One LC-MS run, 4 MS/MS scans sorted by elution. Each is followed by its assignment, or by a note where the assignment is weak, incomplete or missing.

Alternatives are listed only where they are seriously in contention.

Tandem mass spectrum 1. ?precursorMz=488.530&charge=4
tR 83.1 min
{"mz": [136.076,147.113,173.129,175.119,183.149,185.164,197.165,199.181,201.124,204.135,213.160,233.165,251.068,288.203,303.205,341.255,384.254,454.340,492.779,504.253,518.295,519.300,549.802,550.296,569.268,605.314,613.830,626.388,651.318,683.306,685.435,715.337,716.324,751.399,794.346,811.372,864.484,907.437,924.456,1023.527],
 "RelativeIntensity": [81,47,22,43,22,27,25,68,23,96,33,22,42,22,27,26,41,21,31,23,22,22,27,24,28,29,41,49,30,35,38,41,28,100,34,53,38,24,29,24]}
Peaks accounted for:
| m/z | ion |
|---|---|
| 147.11 | y1 |
| 204.14 | y2 |
| 303.21 | y3 |
| 341.26 | b3 |
| 454.34 | b4 |
| 492.78 | y9^2 |
| 549.80 | y10^2 |
| 569.27 | int(PRAED) |
| 605.31 | y11-NH3^2 |
| 613.83 | y11^2 |
| 626.39 | b6 |
Call: KVLLDGVQNPRAEDLVGK (prob. 99%)

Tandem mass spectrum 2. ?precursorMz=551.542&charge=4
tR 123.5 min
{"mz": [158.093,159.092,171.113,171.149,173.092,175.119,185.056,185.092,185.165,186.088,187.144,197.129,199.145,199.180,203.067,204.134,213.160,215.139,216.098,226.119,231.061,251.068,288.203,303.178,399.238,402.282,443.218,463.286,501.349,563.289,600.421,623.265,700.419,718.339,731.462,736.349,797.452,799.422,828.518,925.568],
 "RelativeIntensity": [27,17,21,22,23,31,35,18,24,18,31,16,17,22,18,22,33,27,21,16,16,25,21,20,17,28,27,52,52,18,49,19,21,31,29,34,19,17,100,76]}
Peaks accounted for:
| m/z | ion |
|---|---|
| 158.09 | int(NA-CO) |
| 171.15 | int(VV-CO) |
| 186.09 | int(NA) |
| 187.14 | int(TL-CO) |
| 197.13 | int(TL-H2O) |
| 199.15 | int(VV) |
| 203.07 | a2 |
| 215.14 | int(TL) |
| 231.06 | b2 |
| 402.28 | y3 |
| 463.29 | y8^2 |
| 501.35 | y4 |
| 600.42 | y5 |
| 623.27 | b5 |
| 718.34 | b6-H2O |
| 731.46 | y6 |
| 736.35 | b6 |
| 828.52 | y7 |
| 925.57 | y8 |
Call: DDYKTLINAEDPPMVVVRK (prob. 99%)

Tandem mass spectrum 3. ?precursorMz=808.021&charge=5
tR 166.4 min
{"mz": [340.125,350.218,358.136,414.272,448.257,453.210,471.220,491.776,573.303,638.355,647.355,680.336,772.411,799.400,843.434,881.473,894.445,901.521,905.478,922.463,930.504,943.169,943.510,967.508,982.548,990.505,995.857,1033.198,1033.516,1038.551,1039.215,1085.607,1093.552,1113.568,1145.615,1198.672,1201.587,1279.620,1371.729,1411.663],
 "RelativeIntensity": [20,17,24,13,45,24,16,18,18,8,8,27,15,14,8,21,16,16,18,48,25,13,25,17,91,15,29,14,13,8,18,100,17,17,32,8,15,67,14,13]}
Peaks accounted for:
| m/z | ion |
|---|---|
| 350.22 | b3 |
| 414.27 | int(LKAT) |
| 448.26 | y4 |
| 638.36 | int(PSPDKL) |
| 680.34 | b6 |
| 881.47 | y24^3 |
| 901.52 | y8 |
| 922.46 | b8 |
| 943.17 | y26^3 |
| 943.51 | y26^3 isotope |
| 995.86 | y28^3 |
| 1038.55 | y29^3 |
| 1085.61 | y10 |
| 1198.67 | y11 |
Call: IHVSDQELQSANASVDDSRLEELKATLPSPDKLPGFK isolated at M+1 (prob. 80%); or IHVSDQELQSAN[Deamidated]ASVDDSRLEELKATLPSPDKLPGFK (prob. 5%)
The 1 Da shift has two readings: isotope or deamidation.

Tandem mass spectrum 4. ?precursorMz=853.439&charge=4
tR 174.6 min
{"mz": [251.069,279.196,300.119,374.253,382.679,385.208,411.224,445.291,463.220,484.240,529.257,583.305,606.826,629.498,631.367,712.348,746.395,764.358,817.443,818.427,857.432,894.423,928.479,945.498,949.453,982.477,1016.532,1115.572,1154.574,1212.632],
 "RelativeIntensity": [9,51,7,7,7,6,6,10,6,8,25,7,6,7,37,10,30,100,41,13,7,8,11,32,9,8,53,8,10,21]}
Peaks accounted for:
| m/z | ion |
|---|---|
| 374.25 | y3 |
| 445.29 | y4 |
| 606.83 | y11^2 |
| 631.37 | y5 |
| 746.40 | y6 |
| 817.44 | y7 |
| 928.48 | y8-NH3 |
| 945.50 | y8 |
| 1016.53 | y9 |
| 1212.63 | y11 |
Call: GQLSDDEKFLFVDKNFINSPVAQADWAAKR isolated at M+1 (prob. 90%)

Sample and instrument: Organism: Homo sapiens. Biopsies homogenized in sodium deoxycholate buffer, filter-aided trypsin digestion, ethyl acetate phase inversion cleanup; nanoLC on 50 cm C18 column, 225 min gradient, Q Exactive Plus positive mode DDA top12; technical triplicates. Sample details: material: colon mucosa biopsy; clinical group: rheumatoid arthritis, gastrointestinal healthy; method: label-free LC-MS/MS, Q Exactive Plus, positive DDA. The sample was digested using trypsin. Precursor fragmentation: HCD.